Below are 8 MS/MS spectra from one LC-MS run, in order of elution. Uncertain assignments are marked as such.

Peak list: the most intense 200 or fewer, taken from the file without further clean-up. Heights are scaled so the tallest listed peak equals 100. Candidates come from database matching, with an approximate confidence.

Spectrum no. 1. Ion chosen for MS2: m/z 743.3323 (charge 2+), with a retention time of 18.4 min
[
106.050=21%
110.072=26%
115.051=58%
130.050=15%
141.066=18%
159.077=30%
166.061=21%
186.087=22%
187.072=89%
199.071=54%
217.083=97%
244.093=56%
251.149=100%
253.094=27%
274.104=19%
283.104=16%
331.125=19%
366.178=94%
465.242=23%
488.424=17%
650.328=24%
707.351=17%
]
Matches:
* LHDVNAGTSGNAGGES - fairly confident, 90%
Calculated mass: 1484.6492 Da
Precursor mass error: +0.6 ppm
Bond coverage: 6 of 15
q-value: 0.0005
Stretches of unproven order: L1-H2, N5-A6, T8-E15
Labelled peaks:
106.050  y1
110.072  imm. H
115.051  int. GG
141.066  int. GT-H2O
159.077  int. GT
186.087  int. NA
187.072  int. GE
217.083  y2-H2O
244.093  int. GGE
251.149  b2
253.094  int. HD
274.104  y3-H2O
331.125  y4-H2O
366.178  b3
465.242  b4
650.328  b6
707.351  b7

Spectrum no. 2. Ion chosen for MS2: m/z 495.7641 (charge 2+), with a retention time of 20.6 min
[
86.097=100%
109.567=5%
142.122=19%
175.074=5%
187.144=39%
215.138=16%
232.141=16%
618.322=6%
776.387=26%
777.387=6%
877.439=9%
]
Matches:
* ITGTASVEGR - fairly confident, 90%
Calculated mass: 989.5142 Da
Precursor mass error: -0.5 ppm
Bond coverage: 4 of 9
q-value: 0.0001
Stretches of unproven order: G3-T4, A5-E8, G9-R10
Labelled peaks:
86.097  imm. L/I
187.144  a2
215.138  b2
232.141  y2
618.322  y6
776.387  y8
777.387  y8 isotope
877.439  y9

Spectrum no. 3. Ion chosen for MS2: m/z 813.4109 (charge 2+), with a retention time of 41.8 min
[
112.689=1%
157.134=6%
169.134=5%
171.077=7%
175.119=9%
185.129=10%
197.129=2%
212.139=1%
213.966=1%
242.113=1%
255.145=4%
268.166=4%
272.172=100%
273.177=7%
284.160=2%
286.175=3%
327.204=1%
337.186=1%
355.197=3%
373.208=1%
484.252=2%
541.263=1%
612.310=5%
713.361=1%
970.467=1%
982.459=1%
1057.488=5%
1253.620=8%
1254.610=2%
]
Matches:
* LATSPVSEQTGAPDPR - confident, 99%
Calculated mass: 1624.8057 Da
Precursor mass error: +1.0 ppm
Bond coverage: 10 of 15
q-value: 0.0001
Stretches of unproven order: L1-A2, P5-V6, E8-Q9, G11-A12, P13-D14
Labelled peaks:
157.134  a2
169.134  int. PV-CO
175.119  y1
185.129  b2
197.129  int. PV
255.145  y2-NH3
268.166  b3-H2O
272.172  y2
273.177  y2 isotope
284.160  int. SPV
286.175  b3
355.197  b4-H2O
373.208  b4
484.252  y4
541.263  int. PVSEQ
612.310  y6
713.361  y7
970.467  y9
1057.488  y10
1253.620  y12

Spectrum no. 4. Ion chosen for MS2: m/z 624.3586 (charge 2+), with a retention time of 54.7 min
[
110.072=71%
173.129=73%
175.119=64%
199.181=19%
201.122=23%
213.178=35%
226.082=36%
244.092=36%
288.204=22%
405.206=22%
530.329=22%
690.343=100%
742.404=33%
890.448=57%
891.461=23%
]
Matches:
* ILAAHPDIEIR - fairly confident, 90%
Calculated mass: 1246.7034 Da
Precursor mass error: -0.6 ppm
Bond coverage: 4 of 10
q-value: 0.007
Stretches of unproven order: I1-H5, P6-D7, I8-E9
Labelled peaks:
110.072  imm. H
175.119  y1
199.181  a2
288.204  y2
530.329  y4
742.404  y6

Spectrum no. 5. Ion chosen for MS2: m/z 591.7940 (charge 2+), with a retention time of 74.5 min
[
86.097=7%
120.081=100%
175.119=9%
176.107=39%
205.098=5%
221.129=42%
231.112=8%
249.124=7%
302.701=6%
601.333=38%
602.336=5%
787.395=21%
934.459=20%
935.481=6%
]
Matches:
* FTFGEPLSER - fairly confident, 90%
Calculated mass: 1181.5717 Da
Precursor mass error: +1.5 ppm
Bond coverage: 4 of 9
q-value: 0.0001
Stretches of unproven order: F1-T2, G4-E5, P6-E9
Labelled peaks:
86.097  imm. L/I
120.081  imm. F
175.119  y1
205.098  int. FG
221.129  a2
231.112  b2-H2O
249.124  b2
601.333  y5
602.336  y5 isotope
787.395  y7
934.459  y8

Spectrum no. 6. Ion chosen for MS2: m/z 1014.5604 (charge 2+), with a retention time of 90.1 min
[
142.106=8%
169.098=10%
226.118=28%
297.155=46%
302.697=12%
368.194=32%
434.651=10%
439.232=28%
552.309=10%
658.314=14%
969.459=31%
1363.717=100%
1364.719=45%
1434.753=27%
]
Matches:
* LLPAGAAAPALLPVDEEPQR - tentative, 60%
Labelled peaks:
169.098  int. PA
226.118  int. PQ
297.155  int. PAGA
368.194  int. PAGAA
439.232  int. PAGAAA
658.314  y5
969.459  y8
1363.717  y12
1364.719  y12 isotope
1434.753  y13

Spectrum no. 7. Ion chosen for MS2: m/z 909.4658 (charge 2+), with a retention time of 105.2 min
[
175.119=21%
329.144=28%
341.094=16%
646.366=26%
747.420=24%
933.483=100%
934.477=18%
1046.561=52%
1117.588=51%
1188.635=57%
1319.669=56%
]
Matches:
* AAADAVMAAIGETPGAFVR - confident, 99%
Calculated mass: 1816.9142 Da
Precursor mass error: +1.6 ppm
Bond coverage: 9 of 18
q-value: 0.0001
Stretches of unproven order: A1-D4, A5-V6, G11-E12, P14-V18
Labelled peaks:
175.119  y1
329.144  b4
646.366  y6
747.420  y7
933.483  y9
1046.561  y10
1117.588  y11
1188.635  y12
1319.669  y13

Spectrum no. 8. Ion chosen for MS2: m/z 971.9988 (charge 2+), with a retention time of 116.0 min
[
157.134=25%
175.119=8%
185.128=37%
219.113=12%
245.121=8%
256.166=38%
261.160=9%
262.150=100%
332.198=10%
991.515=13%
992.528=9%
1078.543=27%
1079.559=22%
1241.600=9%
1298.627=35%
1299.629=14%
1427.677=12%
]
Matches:
* ALAFLEGYSGPTFVIDSR - confident, 99%
Calculated mass: 1941.9836 Da
Precursor mass error: -0.3 ppm
Bond coverage: 9 of 17
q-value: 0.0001
Stretches of unproven order: A1-L2, F4-L5, G10-D16
Labelled peaks:
157.134  a2
175.119  y1
185.128  b2
219.113  int. AF
245.121  y2-NH3
256.166  b3
261.160  int. FL
262.150  y2
332.198  int. LAF
991.515  y9
1078.543  y10
1241.600  y11
1298.627  y12
1299.629  y12 isotope
1427.677  y13

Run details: In terms of species, the sample is from Microbacterium sp. LEw-1055. Digested with trypsin. Spectrometer: Q Exactive HF.